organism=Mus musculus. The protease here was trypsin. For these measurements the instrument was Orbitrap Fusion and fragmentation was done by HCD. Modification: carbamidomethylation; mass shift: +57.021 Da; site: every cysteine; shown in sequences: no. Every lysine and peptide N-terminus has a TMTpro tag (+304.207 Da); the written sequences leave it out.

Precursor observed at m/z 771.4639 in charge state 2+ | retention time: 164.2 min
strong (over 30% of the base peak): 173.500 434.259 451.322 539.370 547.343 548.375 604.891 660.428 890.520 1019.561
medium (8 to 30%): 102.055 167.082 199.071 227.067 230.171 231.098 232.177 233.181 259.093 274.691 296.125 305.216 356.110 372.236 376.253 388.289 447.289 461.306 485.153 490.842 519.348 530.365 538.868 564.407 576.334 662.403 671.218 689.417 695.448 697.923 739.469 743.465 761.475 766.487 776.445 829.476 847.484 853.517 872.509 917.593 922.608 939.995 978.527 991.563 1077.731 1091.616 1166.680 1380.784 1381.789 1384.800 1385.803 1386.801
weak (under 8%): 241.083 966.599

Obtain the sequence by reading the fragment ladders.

A neutral mass of 1540.913 Da follows from the precursor at m/z 771.4639 with charge 2+.

y ladder as read from the C-terminus, with water plus a proton (19.018) as the base:
y1 451.322: +432.304 = K(+304.21)
y2 564.407: +113.085 = L/I
y3 695.448: +131.041 = M
y4 766.487: +71.039 = A
y5 853.517: +87.030 = S
y6 966.599: +113.082 = L/I
y8 1166.680: +200.081 = perhaps A + E (order unknown)
What is left from the last y ion to MH+: 375.24 = A with the terminal +304.21

b-ion ladder, read starting at the N-terminus, from a single proton (1.007):
b1 376.253: +375.246 = A with the terminal +304.21
b2 447.289: +71.036 = A
b3 576.334: +129.045 = E
b4 689.417: +113.083 = L/I
b5 776.445: +87.028 = S
b6 847.484: +71.039 = A
b7 978.527: +131.043 = M
b8 1091.616: +113.089 = L/I
Beyond the last b ion, up to the whole peptide (MH+, less water): 432.29 = K(+304.21)

The peptide AAEISAMLK is the match, with a theoretical mass of 1540.914 Da. The ladders do not distinguish L from I.

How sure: 99%
Marked peaks:
451.322  y1
564.407  y2
695.448  y3
766.487  y4
853.517  y5
966.599  y6
1166.680  y8
376.253  b1
447.289  b2
576.334  b3
689.417  b4
776.445  b5
847.484  b6
978.527  b7
1091.616  b8
829.476  b6-H2O
102.055  immonium E
305.216  whole tag